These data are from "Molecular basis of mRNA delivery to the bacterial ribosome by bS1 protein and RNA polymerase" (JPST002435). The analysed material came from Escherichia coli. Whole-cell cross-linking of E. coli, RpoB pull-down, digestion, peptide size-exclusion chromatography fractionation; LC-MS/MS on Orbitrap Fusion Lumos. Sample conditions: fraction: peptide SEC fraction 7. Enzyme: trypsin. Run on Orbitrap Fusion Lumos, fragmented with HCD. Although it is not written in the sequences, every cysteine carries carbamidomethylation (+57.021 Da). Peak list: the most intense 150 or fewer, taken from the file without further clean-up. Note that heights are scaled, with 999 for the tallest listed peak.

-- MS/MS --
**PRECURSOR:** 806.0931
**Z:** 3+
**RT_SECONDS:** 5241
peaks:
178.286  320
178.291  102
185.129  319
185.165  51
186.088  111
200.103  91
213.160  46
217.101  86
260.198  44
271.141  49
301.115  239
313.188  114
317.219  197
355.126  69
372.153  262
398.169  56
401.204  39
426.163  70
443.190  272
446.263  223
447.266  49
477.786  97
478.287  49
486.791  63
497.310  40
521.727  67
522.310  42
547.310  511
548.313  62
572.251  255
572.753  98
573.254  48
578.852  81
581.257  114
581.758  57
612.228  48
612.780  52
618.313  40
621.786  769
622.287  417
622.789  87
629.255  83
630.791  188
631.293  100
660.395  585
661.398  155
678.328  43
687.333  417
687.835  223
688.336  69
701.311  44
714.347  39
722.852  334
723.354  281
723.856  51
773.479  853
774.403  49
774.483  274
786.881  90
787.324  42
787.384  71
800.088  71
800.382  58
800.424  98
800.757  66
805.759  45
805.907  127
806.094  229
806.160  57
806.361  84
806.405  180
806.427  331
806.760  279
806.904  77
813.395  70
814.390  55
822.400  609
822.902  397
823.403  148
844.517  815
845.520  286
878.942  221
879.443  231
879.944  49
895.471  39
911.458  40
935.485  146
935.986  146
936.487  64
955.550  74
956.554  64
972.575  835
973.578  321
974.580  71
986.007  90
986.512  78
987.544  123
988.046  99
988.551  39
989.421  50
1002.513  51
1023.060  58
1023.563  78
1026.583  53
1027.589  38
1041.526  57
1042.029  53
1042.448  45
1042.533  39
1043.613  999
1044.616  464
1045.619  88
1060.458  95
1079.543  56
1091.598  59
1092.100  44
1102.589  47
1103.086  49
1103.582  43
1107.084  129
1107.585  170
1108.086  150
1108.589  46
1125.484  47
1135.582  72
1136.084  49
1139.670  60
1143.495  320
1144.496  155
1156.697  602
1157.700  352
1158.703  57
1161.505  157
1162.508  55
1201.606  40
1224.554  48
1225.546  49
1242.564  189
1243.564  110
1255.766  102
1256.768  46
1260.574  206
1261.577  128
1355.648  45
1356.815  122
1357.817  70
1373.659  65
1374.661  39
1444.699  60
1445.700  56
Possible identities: no reliable match